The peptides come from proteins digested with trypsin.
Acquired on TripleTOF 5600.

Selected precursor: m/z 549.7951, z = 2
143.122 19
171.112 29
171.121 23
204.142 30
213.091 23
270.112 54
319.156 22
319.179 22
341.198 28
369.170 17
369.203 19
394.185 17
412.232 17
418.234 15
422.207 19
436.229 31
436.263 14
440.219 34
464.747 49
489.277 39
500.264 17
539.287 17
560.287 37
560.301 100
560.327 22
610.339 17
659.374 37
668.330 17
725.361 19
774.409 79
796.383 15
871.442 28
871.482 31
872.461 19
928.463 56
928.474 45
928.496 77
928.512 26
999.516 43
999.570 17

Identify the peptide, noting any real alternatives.
VAGPDVAAVDGK
Conf.: near certain, 99%
Alternatives: none

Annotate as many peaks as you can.
  560.301 y6
  774.409 y8
  270.112 int GPD
  464.747 y10^2+
  928.474 y10
  999.516 y11
  489.277 y5
  659.374 y7
  440.219 b5
  436.229 y9^2+
  204.142 y2
  171.112 b2
  871.442 y9
  213.091 int PD
  319.156 y3
  143.122 a2
  422.207 b5-18
  500.264 y11^2+
  610.339 b7
  539.287 b6
  418.234 y4